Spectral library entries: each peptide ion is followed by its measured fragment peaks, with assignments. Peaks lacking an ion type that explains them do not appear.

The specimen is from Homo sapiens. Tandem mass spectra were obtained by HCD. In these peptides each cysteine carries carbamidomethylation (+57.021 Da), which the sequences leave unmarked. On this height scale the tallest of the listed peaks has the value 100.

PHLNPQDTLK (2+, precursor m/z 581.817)
110.072 (20) (H immonium), 129.102 (9) (y1-H2O),
130.087 (8) (y1-NH3), 147.113 (15) (y1),
207.125 (13) (a2), 226.120 (3) (int. PQ),
235.120 (100) (b2), 251.150 (5) (int. HL),
260.198 (4) (y2), 341.145 (10) (int. PQD),
348.203 (11) (b3), 361.245 (19) (y3),
462.246 (14) (b4), 476.272 (5) (y4),
533.289 (45) (y9++), 572.806 (4) (precursor-H2O++),
701.385 (44) (y6), 798.407 (5) (y7-NH3),
802.378 (8) (b7), 815.430 (33) (y7),
903.441 (5) (b8), 928.513 (55) (y8),
1065.564 (3) (y9)
Confidence: very strong, 99%

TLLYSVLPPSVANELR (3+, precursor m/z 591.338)
136.076 (12) (Y immonium), 175.119 (5) (y1),
187.144 (38) (a2), 215.139 (31) (b2),
249.160 (6) (int. LY-CO), 264.134 (4) (int. PPS-H2O),
277.155 (6) (int. LY), 282.145 (4) (int. PPS),
288.203 (15) (y2), 328.223 (13) (b3),
332.161 (10) (int. YSV-H2O), 350.171 (5) (int. YSV),
443.243 (21) (y8++), 482.763 (11) (y9-H2O++),
491.770 (100) (y9++), 531.288 (10) (y4),
560.307 (4) (b5-H2O), 602.326 (25) (y5),
641.365 (5) (y12++), 659.376 (12) (b6-H2O),
677.391 (5) (b6), 701.395 (11) (y6),
772.459 (6) (b7-H2O), 788.425 (21) (y7),
867.469 (5) (y8-H2O), 868.460 (5) (y8-NH3),
885.478 (64) (y8), 964.521 (12) (y9-H2O),
982.533 (48) (y9)
Confidence: very strong, 99%